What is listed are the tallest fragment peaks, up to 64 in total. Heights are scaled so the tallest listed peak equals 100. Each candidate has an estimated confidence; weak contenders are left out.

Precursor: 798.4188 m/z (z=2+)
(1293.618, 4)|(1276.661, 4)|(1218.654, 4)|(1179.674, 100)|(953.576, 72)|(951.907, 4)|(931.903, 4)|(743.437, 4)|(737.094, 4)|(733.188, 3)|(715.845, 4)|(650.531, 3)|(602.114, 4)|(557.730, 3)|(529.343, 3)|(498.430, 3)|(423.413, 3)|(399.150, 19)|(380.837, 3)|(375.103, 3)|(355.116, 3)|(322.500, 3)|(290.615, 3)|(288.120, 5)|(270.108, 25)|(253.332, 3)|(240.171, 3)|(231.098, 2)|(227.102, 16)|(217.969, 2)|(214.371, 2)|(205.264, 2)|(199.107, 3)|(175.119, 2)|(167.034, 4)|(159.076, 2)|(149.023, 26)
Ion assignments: 175.119: y1, 529.343: y4, 743.437: y6, 953.576: y8, 1179.674: y10, 288.120: b3, 270.108: b3-H2O, 399.150: b4-H2O, 159.076: a2, 199.107: internal EP-CO, 227.102: internal EP, 231.098: internal TE
Best match: DATEPEPLVDQLIR
Estimated probability: 90%
Lower-ranked matches: -
Mods: none
Molecular formula: C69H114N18O25
Error: +1.8 ppm
Share of listed intensity explained: 71%
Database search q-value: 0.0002
Protein match: F-box/WD repeat-containing protein 8 (Fbxw8, Q8BIA4)
Protein positions: 91-104
Organism: Mus musculus
Measured neutral mass: 1594.823 Da

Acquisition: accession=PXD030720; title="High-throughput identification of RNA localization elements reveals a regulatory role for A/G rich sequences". Taxon: Mus musculus. Sample details: material: RNA pull-down eluate from differentiated neuronal cell lysate; extract: desthiobiotinylated RNA affinity purification. Digestion was done with trypsin. Measured on Q Exactive HF. Charge deconvolution was applied to those fragments whose charge was readable.